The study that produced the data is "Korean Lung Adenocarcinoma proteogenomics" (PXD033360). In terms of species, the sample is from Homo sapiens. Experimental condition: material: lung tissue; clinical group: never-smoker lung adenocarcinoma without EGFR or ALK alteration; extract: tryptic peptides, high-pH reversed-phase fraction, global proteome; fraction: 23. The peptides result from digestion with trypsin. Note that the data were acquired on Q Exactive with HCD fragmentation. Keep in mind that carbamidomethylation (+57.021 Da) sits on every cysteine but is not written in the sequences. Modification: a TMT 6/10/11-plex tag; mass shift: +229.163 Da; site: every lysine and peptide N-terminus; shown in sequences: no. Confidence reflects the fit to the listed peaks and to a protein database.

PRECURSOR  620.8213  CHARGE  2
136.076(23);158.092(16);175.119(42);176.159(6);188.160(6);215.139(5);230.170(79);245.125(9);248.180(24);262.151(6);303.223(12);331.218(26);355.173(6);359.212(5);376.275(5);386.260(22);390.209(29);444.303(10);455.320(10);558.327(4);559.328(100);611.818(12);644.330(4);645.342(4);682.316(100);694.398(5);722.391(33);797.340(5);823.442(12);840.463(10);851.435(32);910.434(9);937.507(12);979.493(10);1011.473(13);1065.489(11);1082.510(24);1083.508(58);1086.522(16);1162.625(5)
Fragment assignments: 136.076 imm Y, 158.092 y(1)-NH3, 175.119 y(1), 230.170 intact tag, 245.125 y(2)-NH3, 262.151 y(2), 303.223 a(1), 331.218 b(1), 390.209 y(3), 444.303 b(2), 559.328 b(3), 611.818 precursor-H2O++, 682.316 y(5), 694.398 a(4), 722.391 b(4), 797.340 y(6), 823.442 a(5), 851.435 b(5), 910.434 y(7), 979.493 b(6)
Match: TLDYEQSR
Match probability: 0.99
Modified residues: only the fixed ones; Molecular formula: C50[13C]4H86N13[15N]O19; Calculated monoisotopic mass: 1239.6298 Da; Mass error: -1.4 ppm; Explained intensity: 70%; Bond coverage: 7 of 7; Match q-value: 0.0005; From protein: Protocadherin Fat 1 (FAT1, Q14517); Species: Homo sapiens; Residues whose order the peaks leave open: none